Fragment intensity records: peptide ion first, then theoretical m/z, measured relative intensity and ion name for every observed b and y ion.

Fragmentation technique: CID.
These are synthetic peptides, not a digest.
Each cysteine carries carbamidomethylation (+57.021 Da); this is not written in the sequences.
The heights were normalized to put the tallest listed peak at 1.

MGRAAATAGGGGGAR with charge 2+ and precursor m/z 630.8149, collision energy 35
303.178=0.13 "y3"
345.170=0.36 "b3"
360.199=0.02 "y4"
416.207=0.04 "b4"
417.220=0.06 "y5"
422.708=0.04 "b10²⁺"
423.215=0.04 "y11²⁺"
451.219=0.02 "b11²⁺"
474.242=0.13 "y6"
487.245=0.28 "b5"
508.241=0.02 "b13²⁺"
531.263=0.56 "y7"
536.784=0.18 "y13²⁺"
558.282=0.30 "b6"
565.295=0.05 "y14²⁺"
602.300=0.44 "y8"
659.329=0.16 "b7"
703.348=0.72 "y9"
730.366=0.14 "b8"
774.385=0.64 "y10"
844.409=0.23 "b10"
845.422=0.87 "y11"
901.431=0.13 "b11"
916.460=1.00 "y12"
958.452=0.07 "b12"
1015.474=0.08 "b13"
1072.561=0.02 "y13"
1086.511=0.35 "b14"

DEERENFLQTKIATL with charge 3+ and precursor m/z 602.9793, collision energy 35
233.150=0.12 "y2"
245.077=0.04 "b2"
265.614=0.01 "b4²⁺"
273.186=0.01 "y5²⁺"
304.187=0.02 "y3"
323.710=0.01 "y6²⁺"
330.135=0.01 "b5²⁺"
374.119=0.02 "b3"
387.740=0.08 "y7²⁺"
417.271=0.04 "y4"
444.282=0.12 "y8²⁺"
460.691=0.30 "b7²⁺"
517.233=0.57 "b8²⁺"
517.816=0.37 "y9²⁺"
530.221=0.04 "b4"
545.366=0.16 "y5"
574.837=0.09 "y10²⁺"
581.262=0.33 "b9²⁺"
631.786=0.15 "b10²⁺"
639.359=0.01 "y11²⁺"
646.413=0.43 "y6"
659.263=0.02 "b5"
695.833=0.17 "b11²⁺"
717.409=0.04 "y12²⁺"
752.376=0.20 "b12²⁺"
773.306=0.13 "b6"
774.472=0.83 "y7"
781.930=0.17 "y13²⁺"
787.894=0.76 "b13²⁺"
838.418=1.00 "b14²⁺"
846.452=0.02 "y14²⁺"
887.556=0.07 "y8"
920.374=0.38 "b7"
1033.458=0.14 "b8"
1034.625=0.07 "y9"
1161.517=0.04 "b9"
1262.565=0.03 "b10"
1390.660=0.01 "b11"

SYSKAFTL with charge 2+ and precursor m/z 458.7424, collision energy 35
132.102=0.03 "y1"
233.150=0.07 "y2"
251.103=0.31 "b2"
269.137=0.01 "b5²⁺"
290.179=0.01 "y5²⁺"
333.695=0.01 "y6²⁺"
338.135=0.03 "b3"
380.218=0.03 "y3"
393.195=0.11 "b7²⁺"
415.226=0.02 "y7²⁺"
466.230=0.01 "b4"
537.267=0.02 "b5"
579.350=0.03 "y5"
666.382=1.00 "y6"
684.335=0.08 "b6"
785.383=0.22 "b7"
829.445=0.01 "y7"